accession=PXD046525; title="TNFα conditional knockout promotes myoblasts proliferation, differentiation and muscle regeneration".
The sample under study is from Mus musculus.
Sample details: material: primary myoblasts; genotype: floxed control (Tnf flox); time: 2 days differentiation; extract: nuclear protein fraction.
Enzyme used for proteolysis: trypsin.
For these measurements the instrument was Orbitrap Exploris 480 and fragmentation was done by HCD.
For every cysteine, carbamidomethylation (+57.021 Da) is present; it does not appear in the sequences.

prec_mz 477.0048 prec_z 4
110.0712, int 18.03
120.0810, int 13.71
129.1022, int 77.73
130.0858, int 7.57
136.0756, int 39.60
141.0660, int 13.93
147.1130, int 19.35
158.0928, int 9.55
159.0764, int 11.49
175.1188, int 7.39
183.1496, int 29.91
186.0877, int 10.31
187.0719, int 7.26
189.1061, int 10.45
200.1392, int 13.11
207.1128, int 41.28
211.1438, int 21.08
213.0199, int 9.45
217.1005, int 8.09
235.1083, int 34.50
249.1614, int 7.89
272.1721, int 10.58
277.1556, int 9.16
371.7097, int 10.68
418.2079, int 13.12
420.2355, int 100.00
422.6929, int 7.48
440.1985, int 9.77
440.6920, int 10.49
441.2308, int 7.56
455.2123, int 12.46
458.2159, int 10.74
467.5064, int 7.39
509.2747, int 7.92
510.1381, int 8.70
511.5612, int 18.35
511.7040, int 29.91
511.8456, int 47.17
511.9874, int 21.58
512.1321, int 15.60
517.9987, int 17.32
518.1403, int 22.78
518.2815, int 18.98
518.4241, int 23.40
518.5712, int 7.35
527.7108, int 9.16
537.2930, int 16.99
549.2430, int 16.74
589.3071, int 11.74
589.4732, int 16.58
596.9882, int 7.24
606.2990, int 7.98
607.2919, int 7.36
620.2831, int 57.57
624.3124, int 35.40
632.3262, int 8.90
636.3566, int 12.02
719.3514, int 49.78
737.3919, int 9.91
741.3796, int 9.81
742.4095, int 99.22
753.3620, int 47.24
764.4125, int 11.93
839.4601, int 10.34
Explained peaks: y1 at 175.1188, y2 at 272.1721, y4 at 537.2930, y5 at 636.3566, y6 at 764.4125, y14³⁺ at 509.2747, b2 at 186.0877, b9²⁺ at 422.6929, b10²⁺ at 458.2159, a2 at 158.0928, imm H at 110.0712
Sequence: NAHGHAQAGALLQVHQPR
ID confidence: 90%
Chemical formula: C81H129N31O23
Cleavages seen: 9 of 17
Protein match: Obscurin-like protein 1 (Obsl1, D3YYU8)
Organism: Mus musculus